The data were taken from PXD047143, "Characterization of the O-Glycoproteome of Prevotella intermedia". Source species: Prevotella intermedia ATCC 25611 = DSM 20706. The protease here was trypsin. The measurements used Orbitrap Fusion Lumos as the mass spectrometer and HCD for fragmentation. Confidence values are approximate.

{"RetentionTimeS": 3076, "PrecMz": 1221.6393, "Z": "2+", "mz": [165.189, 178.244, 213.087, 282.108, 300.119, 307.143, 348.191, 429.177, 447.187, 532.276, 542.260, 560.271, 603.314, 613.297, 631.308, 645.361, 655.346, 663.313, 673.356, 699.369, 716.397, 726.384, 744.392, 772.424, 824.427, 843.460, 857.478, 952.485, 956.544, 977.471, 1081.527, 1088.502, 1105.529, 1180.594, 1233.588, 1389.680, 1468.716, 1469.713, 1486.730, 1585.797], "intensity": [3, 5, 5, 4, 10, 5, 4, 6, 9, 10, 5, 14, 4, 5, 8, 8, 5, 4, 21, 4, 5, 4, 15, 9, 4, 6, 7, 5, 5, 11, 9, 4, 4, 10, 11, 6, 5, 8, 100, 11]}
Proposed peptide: LAPDSFLLVPGVGAQGGSLQEVC(cam)K - probable
Chemical formula: C108H176N28O34S | Theoretical neutral mass: 2441.2624 Da | Error: +0.7 ppm | Explained intensity: 76% | Bond coverage: 10 of 23 | Organism: Prevotella intermedia | Neutral mass: 2441.264 Da | Order taken from the database: L1-F6, G11-V12, G13-A14, G16-L19, Q20-V22, C23-K24
Fragment annotation:
m/z 1486.730: y15
m/z 673.356: int. PDSFLL
m/z 744.392: b7
m/z 560.271: int. PDSFL
m/z 1585.797: y16
m/z 977.471: y9
m/z 1233.588: y12
m/z 300.119: int. PDS
m/z 447.187: int. PDSF
m/z 631.308: b6
m/z 1469.713: y15-NH3
m/z 857.478: b8
m/z 1389.680: y14
m/z 1468.716: y15-H2O
m/z 213.087: int. PD
m/z 307.143: y2
m/z 956.544: b9
m/z 613.297: b6-H2O
m/z 716.397: a7
m/z 348.191: int. SFL
m/z 1105.529: y10
m/z 282.108: int. PDS-H2O
m/z 1088.502: y10-NH3
m/z 726.384: b7-H2O
m/z 663.313: y5
m/z 603.314: a6